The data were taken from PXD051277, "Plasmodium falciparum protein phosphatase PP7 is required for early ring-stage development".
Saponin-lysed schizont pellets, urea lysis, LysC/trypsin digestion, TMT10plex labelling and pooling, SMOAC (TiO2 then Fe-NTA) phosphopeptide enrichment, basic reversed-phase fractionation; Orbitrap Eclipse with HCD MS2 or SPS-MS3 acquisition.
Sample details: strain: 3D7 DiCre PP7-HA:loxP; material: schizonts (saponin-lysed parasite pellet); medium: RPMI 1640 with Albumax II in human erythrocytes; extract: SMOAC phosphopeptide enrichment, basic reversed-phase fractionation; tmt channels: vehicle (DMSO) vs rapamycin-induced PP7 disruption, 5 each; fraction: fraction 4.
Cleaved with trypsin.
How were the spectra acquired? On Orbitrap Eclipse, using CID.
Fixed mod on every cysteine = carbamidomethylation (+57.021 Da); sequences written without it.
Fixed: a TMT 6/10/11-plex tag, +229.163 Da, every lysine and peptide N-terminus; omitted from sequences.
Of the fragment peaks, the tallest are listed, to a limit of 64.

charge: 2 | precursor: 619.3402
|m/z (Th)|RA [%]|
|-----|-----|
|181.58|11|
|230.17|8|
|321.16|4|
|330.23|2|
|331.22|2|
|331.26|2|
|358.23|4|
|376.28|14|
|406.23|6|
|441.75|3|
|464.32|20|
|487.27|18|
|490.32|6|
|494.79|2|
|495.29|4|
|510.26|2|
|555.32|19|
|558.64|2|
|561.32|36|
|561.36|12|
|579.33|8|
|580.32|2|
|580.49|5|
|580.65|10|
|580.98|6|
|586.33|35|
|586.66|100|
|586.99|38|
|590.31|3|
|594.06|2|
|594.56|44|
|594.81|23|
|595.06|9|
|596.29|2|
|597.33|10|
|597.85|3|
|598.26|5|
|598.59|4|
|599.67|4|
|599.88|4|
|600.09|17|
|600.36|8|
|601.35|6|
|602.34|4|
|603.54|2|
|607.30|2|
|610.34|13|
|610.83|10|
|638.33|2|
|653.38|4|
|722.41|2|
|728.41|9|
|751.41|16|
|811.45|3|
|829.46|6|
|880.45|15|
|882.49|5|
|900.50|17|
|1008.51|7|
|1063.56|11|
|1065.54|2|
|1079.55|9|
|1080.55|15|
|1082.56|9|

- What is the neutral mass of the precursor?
  Subtract 1.00728 from the m/z and multiply the result by 2: 1236.666 Da.

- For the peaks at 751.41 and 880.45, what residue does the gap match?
  A residue mass of 129.04, that of glutamate (E), matches the observed gap of 129.04.

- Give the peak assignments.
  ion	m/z
b2	487.27
b6	900.50
y6	751.41
y7	880.45
parent-H2O++	610.34
b7	1063.56
parent-NH3++	610.83
b4	728.41
intact tag	230.17
b3	600.36
b5	829.46
b6-H2O	882.49
y2-NH3	321.16
b1	358.23
b5-H2O	811.45
y4	510.26
y5	638.33
a1	330.23

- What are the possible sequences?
  QEIQTAYR
Chance of being right: 99%

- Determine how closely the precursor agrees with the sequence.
  A theoretical m/z of 619.3405 puts the error at -0.6 ppm.